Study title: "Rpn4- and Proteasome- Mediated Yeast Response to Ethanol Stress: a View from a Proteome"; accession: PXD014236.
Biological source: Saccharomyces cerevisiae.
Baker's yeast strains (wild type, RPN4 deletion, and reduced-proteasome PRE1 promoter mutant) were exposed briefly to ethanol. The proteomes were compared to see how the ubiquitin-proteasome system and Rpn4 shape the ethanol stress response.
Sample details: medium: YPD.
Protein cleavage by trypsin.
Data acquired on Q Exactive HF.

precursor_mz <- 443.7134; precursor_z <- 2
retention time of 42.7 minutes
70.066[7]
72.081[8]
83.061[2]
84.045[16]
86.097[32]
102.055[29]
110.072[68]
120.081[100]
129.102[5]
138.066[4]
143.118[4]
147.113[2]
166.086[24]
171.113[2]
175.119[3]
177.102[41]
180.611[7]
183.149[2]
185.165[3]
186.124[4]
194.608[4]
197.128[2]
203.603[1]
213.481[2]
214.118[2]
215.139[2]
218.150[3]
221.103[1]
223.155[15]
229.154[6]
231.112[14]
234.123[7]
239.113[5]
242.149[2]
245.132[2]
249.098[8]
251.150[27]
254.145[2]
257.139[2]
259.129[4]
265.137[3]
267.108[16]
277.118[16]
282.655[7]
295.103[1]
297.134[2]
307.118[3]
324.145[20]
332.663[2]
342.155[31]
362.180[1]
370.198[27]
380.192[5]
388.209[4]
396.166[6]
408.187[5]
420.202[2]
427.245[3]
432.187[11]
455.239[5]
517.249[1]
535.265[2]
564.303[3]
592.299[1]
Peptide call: GFHIHEF, probability 0.65; other, probability 0.35
Observed mass: 885.412 Da
Ion assignments:
immonium F	120.081
immonium H	110.072
a2+	177.102
immonium L/I	86.097
b3+	342.155
immonium E	102.055
internal HI	251.150
y1+	166.086
b3-H2O+	324.145
internal HE	267.108
immonium E-H2O	84.045
y2-H2O+	277.118
internal HI-CO	223.155
y3+	432.187
internal HE-H2O	249.098
internal HE-CO	239.113
internal IHE	380.192
b4+	455.239
internal HIH	388.209
a5+	564.303
a4+	427.245
y5-H2O++	332.663
internal IHE-H2O	362.180
internal HIHE	517.249
b5+	592.299